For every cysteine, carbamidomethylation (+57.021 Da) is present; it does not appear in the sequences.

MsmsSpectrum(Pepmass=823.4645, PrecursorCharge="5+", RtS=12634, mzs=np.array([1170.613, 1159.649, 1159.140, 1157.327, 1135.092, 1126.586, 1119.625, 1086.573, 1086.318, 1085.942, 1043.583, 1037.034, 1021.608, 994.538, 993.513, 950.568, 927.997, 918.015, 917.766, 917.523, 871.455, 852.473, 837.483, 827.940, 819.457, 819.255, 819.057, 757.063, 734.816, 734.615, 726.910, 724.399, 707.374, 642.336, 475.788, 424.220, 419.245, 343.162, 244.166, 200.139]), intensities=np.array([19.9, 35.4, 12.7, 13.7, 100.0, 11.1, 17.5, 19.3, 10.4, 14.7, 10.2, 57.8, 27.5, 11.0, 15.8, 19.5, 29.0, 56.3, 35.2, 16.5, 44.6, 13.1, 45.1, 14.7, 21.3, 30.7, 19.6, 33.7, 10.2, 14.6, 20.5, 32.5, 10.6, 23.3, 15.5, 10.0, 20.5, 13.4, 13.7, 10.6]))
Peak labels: 642.336 -> y5, 852.473 -> y7 +PL, 726.910 -> y12 2+, 827.940 -> y14 2+ +SD, 871.455 -> y15 2+ +S, 927.997 -> y16 2+ +L, 993.513 -> y17 2+ +M, 1037.034 -> y18 2+ +S, 1086.573 -> y19 2+ +V, 1135.092 -> y20 2+ +P, 757.063 -> y20 3+, 1170.613 -> y21 2+ +A, 1126.586 -> y20-NH3 2+
Peptide candidates:
1) [+42.0106]-IRTVALKGPVTNAAILLAPVSMLSSDFRPSLPLPHFNK (confidence 90%)
Calculated monoisotopic mass: 4112.2973 Da | Precursor mass error: -2.7 ppm | Share of listed intensity explained: 42% | Cleavages seen: 11 of 37 | Source protein: WD repeat-containing protein 18 (WDR18, Q9BV38) | Position in protein: 304-341 | Protein's organism: Homo sapiens | Order not fixed by the main ion series: I1-L17, S25-D26, F27-L31, P32-L33, P34-K38

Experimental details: Organism of origin: Homo sapiens. Sample details: material: cell lysate tryptic digest; method: 1D RP UHPLC-MS/MS, 240 min gradient. Dissociation method: HCD.